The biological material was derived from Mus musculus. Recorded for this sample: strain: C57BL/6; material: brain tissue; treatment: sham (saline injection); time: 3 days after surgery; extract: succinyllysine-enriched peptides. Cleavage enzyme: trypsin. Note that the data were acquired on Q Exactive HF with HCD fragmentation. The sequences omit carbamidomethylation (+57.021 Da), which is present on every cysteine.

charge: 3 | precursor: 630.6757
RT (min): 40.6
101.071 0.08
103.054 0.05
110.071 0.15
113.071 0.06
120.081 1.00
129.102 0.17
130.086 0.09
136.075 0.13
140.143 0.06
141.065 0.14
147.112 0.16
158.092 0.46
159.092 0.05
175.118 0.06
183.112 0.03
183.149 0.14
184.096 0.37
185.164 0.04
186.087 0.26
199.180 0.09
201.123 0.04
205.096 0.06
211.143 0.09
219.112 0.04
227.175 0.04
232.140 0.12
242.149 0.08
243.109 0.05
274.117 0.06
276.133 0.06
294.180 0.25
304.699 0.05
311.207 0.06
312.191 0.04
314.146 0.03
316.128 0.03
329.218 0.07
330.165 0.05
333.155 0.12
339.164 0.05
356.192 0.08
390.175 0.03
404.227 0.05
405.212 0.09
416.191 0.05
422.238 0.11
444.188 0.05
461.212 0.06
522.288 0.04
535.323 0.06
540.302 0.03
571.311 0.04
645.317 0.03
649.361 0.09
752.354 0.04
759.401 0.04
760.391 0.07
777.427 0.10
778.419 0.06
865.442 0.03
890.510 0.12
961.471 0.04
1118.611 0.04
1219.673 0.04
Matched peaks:
| m/z | ion |
|---|---|
| 147.112 | y(1) +K |
| 294.180 | y(2) +F |
| 422.238 | y(3) +Q |
| 535.323 | y(4) +I |
| 649.361 | y(5) +N |
| 777.427 | y(6) +Q |
| 890.510 | y(7) +L |
| 1118.611 | y(8) +K[Succinyl] |
| 1219.673 | y(9) +T |
| 186.087 | b(2) +NA |
| 333.155 | b(3) +F |
| 390.175 | b(4) +G |
| 461.212 | b(5) +A |
| 129.102 | y(1)-H2O |
| 130.086 | y(1)-NH3 |
| 404.227 | y(3)-H2O |
| 405.212 | y(3)-NH3 |
| 760.391 | y(6)-NH3 |
| 316.128 | b(3)-NH3 |
| 444.188 | b(5)-NH3 |
| 158.092 | a(2) |
| 183.149 | internal-PL-CO |
| 205.096 | internal-FG |
| 211.143 | internal-PL |
| 219.112 | internal-AF |
| 242.149 | internal-LQ |
| 243.109 | internal-QN |
| 276.133 | internal-QF |
| 312.191 | internal-PLT |
| 330.165 | internal-TK[Succinyl] |
| 356.192 | internal-LQN |
| 540.302 | internal-PLTK[Succinyl] |
| 101.071 | imm(Q) |
| 120.081 | imm(F) |
Best match: NAFGAPLTK[Succinyl]LQNIQFK
Probability correct: 99%
Formula: C87H136N22O25; Source protein: Short-chain specific acyl-CoA dehydrogenase, mitochondrial (Acads, Q07417); Protein positions: 298-313; Protein's organism: Mus musculus